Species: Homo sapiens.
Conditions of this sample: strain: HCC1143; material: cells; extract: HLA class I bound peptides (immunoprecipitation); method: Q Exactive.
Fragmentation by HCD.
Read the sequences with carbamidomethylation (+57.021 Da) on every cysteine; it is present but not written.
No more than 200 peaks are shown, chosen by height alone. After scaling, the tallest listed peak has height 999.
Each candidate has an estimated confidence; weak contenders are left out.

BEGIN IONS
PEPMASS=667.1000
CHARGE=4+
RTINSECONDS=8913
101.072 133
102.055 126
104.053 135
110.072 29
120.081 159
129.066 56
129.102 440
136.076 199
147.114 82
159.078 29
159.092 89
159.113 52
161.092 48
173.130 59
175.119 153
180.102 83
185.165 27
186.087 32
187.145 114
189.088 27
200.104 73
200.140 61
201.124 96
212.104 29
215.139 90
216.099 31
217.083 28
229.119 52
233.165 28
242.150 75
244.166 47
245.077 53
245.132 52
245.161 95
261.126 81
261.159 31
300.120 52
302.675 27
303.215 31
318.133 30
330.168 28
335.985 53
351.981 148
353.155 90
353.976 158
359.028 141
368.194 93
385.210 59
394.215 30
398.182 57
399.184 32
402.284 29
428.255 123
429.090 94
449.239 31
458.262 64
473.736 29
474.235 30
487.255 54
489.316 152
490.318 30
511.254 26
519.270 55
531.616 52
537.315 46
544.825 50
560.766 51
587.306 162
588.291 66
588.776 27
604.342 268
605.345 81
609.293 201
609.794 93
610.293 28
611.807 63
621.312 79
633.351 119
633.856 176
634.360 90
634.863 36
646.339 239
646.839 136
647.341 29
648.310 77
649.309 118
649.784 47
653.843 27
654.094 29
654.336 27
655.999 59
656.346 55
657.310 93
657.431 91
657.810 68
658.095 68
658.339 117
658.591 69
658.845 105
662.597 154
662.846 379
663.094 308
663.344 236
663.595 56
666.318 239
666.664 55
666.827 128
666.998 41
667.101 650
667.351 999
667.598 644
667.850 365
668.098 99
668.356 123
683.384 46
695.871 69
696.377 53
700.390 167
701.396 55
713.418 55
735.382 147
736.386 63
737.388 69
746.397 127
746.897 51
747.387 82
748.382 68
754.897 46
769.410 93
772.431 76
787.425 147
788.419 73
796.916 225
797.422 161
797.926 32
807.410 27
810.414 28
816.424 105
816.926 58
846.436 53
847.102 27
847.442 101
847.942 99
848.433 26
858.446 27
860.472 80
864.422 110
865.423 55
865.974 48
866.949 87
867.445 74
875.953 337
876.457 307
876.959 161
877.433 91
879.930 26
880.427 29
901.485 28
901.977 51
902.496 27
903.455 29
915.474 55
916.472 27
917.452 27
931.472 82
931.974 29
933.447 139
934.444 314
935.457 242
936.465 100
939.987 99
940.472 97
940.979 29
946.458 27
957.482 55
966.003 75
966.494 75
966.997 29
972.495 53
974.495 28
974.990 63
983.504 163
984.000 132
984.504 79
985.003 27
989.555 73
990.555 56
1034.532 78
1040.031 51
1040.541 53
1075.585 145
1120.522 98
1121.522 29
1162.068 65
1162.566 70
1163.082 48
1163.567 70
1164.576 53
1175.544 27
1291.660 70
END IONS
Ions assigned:
immonium Q 101.072
immonium E 102.055
immonium M 104.053
int. GT 159.078
int. LS-CO 173.130
y1 175.119
int. QG 186.087
int. TL-CO 187.145
int. LS 201.124
int. TL 215.139
int. SQ 216.099
int. DE-CO 217.083
int. LD 229.119
int. DE 245.077
y4 2+ 245.161
y5 2+ 302.675
y2 303.215
int. TLD 330.168
y6 2+ 368.194
b7-H2O 2+ 385.210
b7 2+ 394.215
y3 402.284
b8-H2O 2+ 449.239
b4 458.262
y4 489.316
y4 iso1 490.318
y14 3+ 531.616
b5 587.306
y5 604.342
y5 iso1 605.345
y11 2+ 646.339
y11 2+ iso1 646.839
y11 2+ iso2 647.341
y18 3+ 655.999
parent-H2O 4+ 662.597
parent-NH3 4+ 662.846
parent-NH3 4+ iso1 663.094
parent-NH3 4+ iso2 663.344
parent-NH3 4+ iso3 663.595
parent 4+ 667.101
parent 4+ iso1 667.351
parent 4+ iso2 667.598
parent 4+ iso3 667.850
y12 2+ 695.871
y12 2+ iso1 696.377
b6 700.390
b6 iso1 701.396
y6 735.382
y6 iso1 736.386
y13-H2O 2+ 737.388
y13 2+ 746.397
y13 2+ iso1 746.897
b7-H2O 769.410
b7 787.425
y14 2+ 796.916
y14 2+ iso1 797.422
y14 2+ iso2 797.926
b15-H2O 2+ 807.410
b15 2+ 816.424
b15 2+ iso1 816.926
y23 3+ 846.436
y15 2+ 847.442
y15 2+ iso1 847.942
y7 864.422
y7 iso1 865.423
b16 2+ 865.974
y16-H2O 2+ 866.949
y16-H2O 2+ iso1 867.445
y16 2+ 875.953
y16 2+ iso1 876.457
y16 2+ iso2 876.959
b17 2+ 901.485
b8 915.474
b8 iso1 916.472
y8-H2O 917.452
y17-NH3 2+ 931.472
y17-NH3 2+ iso1 931.974
y17 2+ 939.987
b18-NH3 2+ 957.482
b18 2+ 966.003
b9 972.495
y18-H2O 2+ 974.495
y18-NH3 2+ 974.990
y18 2+ 983.504
y18 2+ iso1 984.000
y18 2+ iso2 984.504
y18 2+ iso3 985.003
y9 1034.532
y19 2+ 1040.031
y19 2+ iso1 1040.541
y21 2+ 1162.068
y21 2+ iso1 1162.566
y11 1291.660
Peptide matches: {"KTLDELSQGTTTVKEVAEMDSVKR": "99%"}
Calculated monoisotopic mass: 2664.3640 Da | Backbone bonds with an ion: 21 of 23 | Protein match: Epiplakin (EPPK1, P58107) | Location: 1542-1565 | Organism: Homo sapiens | Observed mass: 2664.371 Da | Order taken from the database: T2-L3, K14-E15